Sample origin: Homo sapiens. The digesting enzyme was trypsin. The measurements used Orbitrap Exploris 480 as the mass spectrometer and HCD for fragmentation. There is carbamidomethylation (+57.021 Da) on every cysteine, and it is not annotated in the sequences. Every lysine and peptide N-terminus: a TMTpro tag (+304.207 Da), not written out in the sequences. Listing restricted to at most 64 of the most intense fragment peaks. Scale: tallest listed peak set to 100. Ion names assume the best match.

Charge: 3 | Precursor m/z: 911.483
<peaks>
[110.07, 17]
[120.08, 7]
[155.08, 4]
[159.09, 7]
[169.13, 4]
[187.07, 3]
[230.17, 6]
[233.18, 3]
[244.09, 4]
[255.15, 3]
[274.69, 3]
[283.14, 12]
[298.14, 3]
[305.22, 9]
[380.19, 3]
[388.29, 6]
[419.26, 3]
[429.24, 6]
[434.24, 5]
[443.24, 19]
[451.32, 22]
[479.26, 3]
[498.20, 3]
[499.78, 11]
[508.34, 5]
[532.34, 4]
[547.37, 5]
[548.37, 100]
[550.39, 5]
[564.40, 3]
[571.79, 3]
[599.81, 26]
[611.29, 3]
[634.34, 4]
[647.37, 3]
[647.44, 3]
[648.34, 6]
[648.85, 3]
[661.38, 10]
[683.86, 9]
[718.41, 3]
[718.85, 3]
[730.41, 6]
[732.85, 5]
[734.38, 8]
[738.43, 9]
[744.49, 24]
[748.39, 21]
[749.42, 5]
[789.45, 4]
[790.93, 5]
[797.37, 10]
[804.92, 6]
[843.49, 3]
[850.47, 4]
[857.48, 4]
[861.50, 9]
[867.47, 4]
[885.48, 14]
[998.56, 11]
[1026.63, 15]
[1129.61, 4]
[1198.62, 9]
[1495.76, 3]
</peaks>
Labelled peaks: 451.32: y1 +K, 548.37: y2 +P, 274.69: y2(2+), 647.44: y3 +V, 744.49: y4 +P, 1026.63: y7 +PGQ, 419.26: b1 +N, 532.34: b2 +L, 661.38: b3 +E, 885.48: b5 +SH, 443.24: b5(2+), 998.56: b6 +L, 499.78: b6(2+), 1129.61: b7 +M, 732.85: b10(2+) +S(+79.97)PA, 797.37: b11(2+) +E, 730.41: b4-18, 867.47: b5-18, 434.24: b5-18(2+), 1198.62: b8-98, 599.81: b8-98(2+), 648.34: b9-98(2+), 683.86: b10-98(2+), 1495.76: b11-98, 804.92: b12-98(2+), 857.48: a5, 155.08: internal PG, 283.14: internal PGQ, 298.14: internal PAE, 380.19: internal PGQP, 479.26: internal PGQPV, 110.07: imm(H), 305.22: tag ion
Match: NLESHLMS(+79.97)PAEIPGQPVPK (99%)
Modified residues: phosphorylation on S8
Calculated mass: 2731.4265 Da
Explained intensity: 70%
From protein: Eukaryotic translation initiation factor 4E transporter (EIF4ENIF1, Q9NRA8)
Position in protein: 506-524
Precursor neutral mass: 2731.427 Da